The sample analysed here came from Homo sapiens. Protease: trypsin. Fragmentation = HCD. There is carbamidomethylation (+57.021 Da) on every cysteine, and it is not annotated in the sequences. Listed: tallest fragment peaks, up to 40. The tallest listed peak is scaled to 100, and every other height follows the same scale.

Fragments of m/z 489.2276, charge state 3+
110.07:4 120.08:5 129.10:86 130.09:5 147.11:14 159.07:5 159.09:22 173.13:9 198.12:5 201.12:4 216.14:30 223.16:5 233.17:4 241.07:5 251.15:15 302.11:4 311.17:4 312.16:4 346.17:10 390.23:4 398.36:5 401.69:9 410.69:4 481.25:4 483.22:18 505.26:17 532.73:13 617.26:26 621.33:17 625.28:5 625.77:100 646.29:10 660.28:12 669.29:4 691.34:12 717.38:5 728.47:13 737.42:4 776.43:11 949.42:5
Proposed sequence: SKWDEEWDKN(deam)K
P(correct): 0.99
Calculated monoisotopic mass: 1464.6521 Da
Share of listed intensity explained: 76%
Cleavages seen: 8 of 10
Protein match: Clathrin interactor 1 (CLINT1, Q14677)
Residues: 182-192
Organism: Homo sapiens
Neutral mass: 1464.661 Da
Order taken from the database: S1-K2, K9-N10
Fragment ions: y1-18 = 129.10, y1-17 = 130.09, y1 = 147.11, imm(W) = 159.09, b2-18 = 198.12, b2 = 216.14, internal WD = 302.11, y5^2 = 346.17, y3 = 390.23, y6-18^2 = 401.69, y6^2 = 410.69, parent-18^3 = 483.22, y4 = 505.26, y8^2 = 532.73, y9-17^2 = 617.26, y9^2 = 625.77, b5 = 646.29, b10^2 = 660.28, y5 = 691.34, y7 = 949.42